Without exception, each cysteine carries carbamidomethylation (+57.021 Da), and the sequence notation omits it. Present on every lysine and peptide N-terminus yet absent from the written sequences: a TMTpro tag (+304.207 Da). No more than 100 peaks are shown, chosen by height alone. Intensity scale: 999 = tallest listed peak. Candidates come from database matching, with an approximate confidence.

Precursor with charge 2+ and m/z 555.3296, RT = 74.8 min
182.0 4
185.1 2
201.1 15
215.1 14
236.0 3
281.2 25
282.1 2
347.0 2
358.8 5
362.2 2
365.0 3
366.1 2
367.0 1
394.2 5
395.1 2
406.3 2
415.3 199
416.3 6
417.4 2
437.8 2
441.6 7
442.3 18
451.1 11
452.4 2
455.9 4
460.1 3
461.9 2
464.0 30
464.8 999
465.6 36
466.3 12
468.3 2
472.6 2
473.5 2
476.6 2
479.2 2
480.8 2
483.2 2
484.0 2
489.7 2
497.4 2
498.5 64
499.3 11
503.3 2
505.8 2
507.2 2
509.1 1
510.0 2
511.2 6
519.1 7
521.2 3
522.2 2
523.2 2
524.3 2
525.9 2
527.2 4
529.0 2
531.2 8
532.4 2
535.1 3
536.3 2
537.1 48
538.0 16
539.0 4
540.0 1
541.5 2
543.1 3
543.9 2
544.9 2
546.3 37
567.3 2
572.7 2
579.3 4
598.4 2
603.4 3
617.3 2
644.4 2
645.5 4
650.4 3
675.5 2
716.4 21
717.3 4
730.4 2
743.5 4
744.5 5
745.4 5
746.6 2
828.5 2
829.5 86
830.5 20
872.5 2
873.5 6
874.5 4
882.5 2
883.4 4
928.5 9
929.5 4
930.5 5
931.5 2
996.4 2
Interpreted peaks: 281.2 = y2+, 716.4 = b5+, 717.3 = b5+ M+1, 829.5 = b6+, 830.5 = b6+ M+1
Likeliest peptide: GPSGLLVY (very likely)
Modifications: only the fixed ones | Monoisotopic mass: 1108.6453 Da | Backbone bonds with an ion: 2 of 7 | Protein's organism: Homo sapiens | Peptide ends: one end was not made by the enzyme | Residues the ladder does not order: G1-L5, V7-Y8

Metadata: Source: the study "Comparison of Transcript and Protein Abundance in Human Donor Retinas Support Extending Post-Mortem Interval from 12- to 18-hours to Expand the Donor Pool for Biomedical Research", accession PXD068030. The sample was obtained from Homo sapiens. Recorded for this sample: material: retina (macular punch inferior to fovea); mixed in multiplex: post-mortem interval 12 h and 18 h, 7 donors; fraction: high pH fraction 25% acetonitrile. Protease used: trypsin. Mass spectrometer: Orbitrap Eclipse. Fragmentation method: CID. Fragment tolerance: 0.5 m/z.